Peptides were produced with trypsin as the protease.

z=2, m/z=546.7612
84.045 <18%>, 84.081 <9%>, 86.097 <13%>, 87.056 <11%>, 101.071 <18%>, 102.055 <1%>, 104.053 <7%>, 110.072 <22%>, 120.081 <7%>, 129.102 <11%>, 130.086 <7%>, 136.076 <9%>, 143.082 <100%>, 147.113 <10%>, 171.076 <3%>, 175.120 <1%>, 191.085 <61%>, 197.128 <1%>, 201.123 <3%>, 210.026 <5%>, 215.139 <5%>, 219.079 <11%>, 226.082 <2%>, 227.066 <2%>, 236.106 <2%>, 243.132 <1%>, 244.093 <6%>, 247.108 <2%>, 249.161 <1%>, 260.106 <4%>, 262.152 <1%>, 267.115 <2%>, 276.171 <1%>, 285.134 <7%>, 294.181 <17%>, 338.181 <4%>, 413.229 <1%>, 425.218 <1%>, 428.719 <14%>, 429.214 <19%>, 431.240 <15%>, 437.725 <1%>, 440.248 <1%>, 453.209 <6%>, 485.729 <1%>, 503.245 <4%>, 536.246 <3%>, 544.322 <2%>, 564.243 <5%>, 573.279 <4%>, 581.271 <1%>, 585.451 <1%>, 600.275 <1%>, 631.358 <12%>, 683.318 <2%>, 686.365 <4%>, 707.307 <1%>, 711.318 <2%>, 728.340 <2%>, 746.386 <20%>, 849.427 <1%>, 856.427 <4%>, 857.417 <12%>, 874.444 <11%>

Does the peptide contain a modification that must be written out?
No modifications to list.

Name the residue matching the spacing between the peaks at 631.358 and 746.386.
The interval measures 115.028 and matches aspartate (D), residue mass 115.027.

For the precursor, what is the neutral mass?
With 1.00728 as the proton mass, (m/z − 1.00728) × 2 = 1091.508 Da.

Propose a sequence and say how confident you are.
SMQDSLHFK, probability 0.99

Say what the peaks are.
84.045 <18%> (imm(Q-NH3)), 84.081 <9%> (imm(K-NH3)), 86.097 <13%> (imm(L/I)), 87.056 <11%> (n/a), 101.071 <18%> (imm(Q)), 102.055 <1%> (n/a), 104.053 <7%> (imm(M)), 110.072 <22%> (imm(H)), 120.081 <7%> (imm(F)), 129.102 <11%> (y1-H2O), 130.086 <7%> (y1-NH3), 136.076 <9%> (n/a), 143.082 <100%> (n/a), 147.113 <10%> (y1), 171.076 <3%> (n/a), 175.120 <1%> (n/a), 191.085 <61%> (a2), 197.128 <1%> (n/a), 201.123 <3%> (internal SL), 210.026 <5%> (n/a), 215.139 <5%> (n/a), 219.079 <11%> (b2), 226.082 <2%> (n/a), 227.066 <2%> (n/a), 236.106 <2%> (n/a), 243.132 <1%> (n/a), 244.093 <6%> (internal QD), 247.108 <2%> (n/a), 249.161 <1%> (n/a), 260.106 <4%> (internal MQ), 262.152 <1%> (n/a), 267.115 <2%> (n/a), 276.171 <1%> (y2-H2O), 285.134 <7%> (internal HF), 294.181 <17%> (y2), 338.181 <4%> (internal SLH), 413.229 <1%> (y3-H2O), 425.218 <1%> (n/a), 428.719 <14%> (y7-H2O(2+)), 429.214 <19%> (y7-NH3(2+)), 431.240 <15%> (y3), 437.725 <1%> (y7(2+)), 440.248 <1%> (n/a), 453.209 <6%> (internal DSLH), 485.729 <1%> (n/a), 503.245 <4%> (y8(2+)), 536.246 <3%> (n/a), 544.322 <2%> (y4), 564.243 <5%> (n/a), 573.279 <4%> (n/a), 581.271 <1%> (n/a), 585.451 <1%> (n/a), 600.275 <1%> (n/a), 631.358 <12%> (y5), 683.318 <2%> (n/a), 686.365 <4%> (n/a), 707.307 <1%> (n/a), 711.318 <2%> (n/a), 728.340 <2%> (n/a), 746.386 <20%> (y6), 849.427 <1%> (n/a), 856.427 <4%> (y7-H2O), 857.417 <12%> (y7-NH3), 874.444 <11%> (y7)

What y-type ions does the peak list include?
y1, y2, y3, y4, y5, y6, y7 and y8.

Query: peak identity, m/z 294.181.
The m/z 294.181 peak is y2, meaning the last 2 residues (FK), charge 1+.

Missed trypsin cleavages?
No, none.

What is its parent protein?
Methyl-accepting chemotaxis protein TlpA (tlpA, A0AAE7PHF0, Helicobacter pylori), residues 45 to 53; number of other genes with the same peptide: 30.